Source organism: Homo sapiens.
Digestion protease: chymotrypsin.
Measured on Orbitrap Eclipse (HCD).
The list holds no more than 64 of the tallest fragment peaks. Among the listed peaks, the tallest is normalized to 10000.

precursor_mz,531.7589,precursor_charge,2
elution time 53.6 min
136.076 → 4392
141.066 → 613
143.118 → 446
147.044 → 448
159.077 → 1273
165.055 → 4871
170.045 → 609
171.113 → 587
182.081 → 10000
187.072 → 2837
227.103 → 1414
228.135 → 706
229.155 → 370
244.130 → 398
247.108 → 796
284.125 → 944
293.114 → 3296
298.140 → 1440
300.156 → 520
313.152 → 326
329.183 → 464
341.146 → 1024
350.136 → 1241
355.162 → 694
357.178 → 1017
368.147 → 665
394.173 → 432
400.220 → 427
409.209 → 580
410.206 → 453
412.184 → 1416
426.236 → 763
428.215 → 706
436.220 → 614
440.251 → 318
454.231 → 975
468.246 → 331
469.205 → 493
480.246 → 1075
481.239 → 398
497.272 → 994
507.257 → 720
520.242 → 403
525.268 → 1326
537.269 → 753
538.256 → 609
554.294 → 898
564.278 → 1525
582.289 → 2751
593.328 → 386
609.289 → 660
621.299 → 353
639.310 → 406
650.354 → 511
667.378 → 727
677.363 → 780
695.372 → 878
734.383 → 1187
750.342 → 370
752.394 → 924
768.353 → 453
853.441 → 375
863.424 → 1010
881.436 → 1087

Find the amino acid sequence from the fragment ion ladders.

From precursor m/z 531.7589 and charge 2+, the neutral mass comes to 1061.503 Da.

Here is the y series, read from the C-terminus and starting from water plus a proton (19.018):
y1 182.081: +163.063 = Y
y 368.147: +186.066 = a mass that would fit W, or A + D, or E + G
y 538.256: +170.109 = a mass that would fit A + V, or G + L/I
y 609.289: +71.033 = A
Going from the last y ion to the whole peptide (MH+): 453.22 = a gap that this step does not resolve

Here is the b series, read from the N-terminus and starting from a proton (1.007):
b2 171.113: +170.106 = a mass that would fit A + V, or G + L/I
b3 228.135: +57.022 = G
b5 454.231: +226.096 = a mass that would fit E + P
b6 525.268: +71.037 = A
b7 582.289: +57.021 = G
b8 695.372: +113.083 = L/I
b9 752.394: +57.022 = G
b10 881.436: +129.042 = E
Last b -> MH+ - H2O (whole peptide): 163.06 = Y

The steps fix [170.106]G[226.096]AGLGEY, where a mass stands for residues that they leave open. Any L could be I.

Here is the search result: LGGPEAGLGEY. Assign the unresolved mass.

170.106 = LG (calculated 170.106)
226.096 = PE (calculated 226.095)
Its calculated mass is 1061.503 Da, and the precursor gives 1061.503.

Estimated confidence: 0.99
Matched peaks: 136.076 [Y immonium], 143.118 [a2+], 159.077 [GE-CO internal], 171.113 [b2+], 182.081 [y1+], 187.072 [GE internal], 227.103 [PE internal], 228.135 [b3+], 284.125 [GPE internal], 293.114 [y2-H2O+], 298.140 [PEA internal], 300.156 [LGE internal], 341.146 [GGPE internal], 350.136 [y3-H2O+], 355.162 [GPEA internal], 357.178 [GLGE internal], 368.147 [y3+], 426.236 [a5+], 436.220 [b5-H2O+], 454.231 [b5+], 468.246 [PEAGL internal], 497.272 [a6+], 507.257 [b6-H2O+], 520.242 [y5-H2O+], 525.268 [b6+], 538.256 [y5+], 554.294 [a7+], 564.278 [b7-H2O+], 582.289 [b7+], 609.289 [y6+], 667.378 [a8+], 677.363 [b8-H2O+], 695.372 [b8+], 734.383 [b9-H2O+], 752.394 [b9+], 853.441 [a10+], 863.424 [b10-H2O+], 881.436 [b10+]